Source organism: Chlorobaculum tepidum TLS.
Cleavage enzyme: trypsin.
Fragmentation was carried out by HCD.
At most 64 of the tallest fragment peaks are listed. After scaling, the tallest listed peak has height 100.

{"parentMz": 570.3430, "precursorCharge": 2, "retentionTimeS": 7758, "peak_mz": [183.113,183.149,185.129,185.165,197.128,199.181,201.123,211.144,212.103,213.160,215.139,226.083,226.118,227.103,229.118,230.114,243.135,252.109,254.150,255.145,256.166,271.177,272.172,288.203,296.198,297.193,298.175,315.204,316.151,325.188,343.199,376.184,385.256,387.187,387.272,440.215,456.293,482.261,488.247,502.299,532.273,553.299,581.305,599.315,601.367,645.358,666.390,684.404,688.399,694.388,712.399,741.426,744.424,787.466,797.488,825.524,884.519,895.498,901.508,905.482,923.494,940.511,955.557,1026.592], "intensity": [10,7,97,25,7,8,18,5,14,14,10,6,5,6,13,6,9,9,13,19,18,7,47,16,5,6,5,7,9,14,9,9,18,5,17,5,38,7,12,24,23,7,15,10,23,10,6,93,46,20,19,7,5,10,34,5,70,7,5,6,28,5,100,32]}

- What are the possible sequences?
  LAASLDLAIPR
P(correct): 99%

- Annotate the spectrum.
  {"955.557": "y9+", "185.129": "b2+", "884.519": "y8+", "272.172": "y2+", "456.293": "y4+", "797.488": "y7+", "1026.592": "y10+", "255.145": "y2-NH3+", "256.166": "b3+", "385.256": "y3+", "201.123": "internal-SL", "212.103": "internal-AAS-H2O", "325.188": "b4-H2O+", "229.118": "internal-LD", "183.113": "internal-SL-H2O", "343.199": "b4+", "316.151": "internal-SLD", "553.299": "b6-H2O+", "315.204": "a4+", "183.149": "internal-IP-CO", "230.114": "internal-AAS", "211.144": "internal-IP", "387.187": "internal-ASLD"}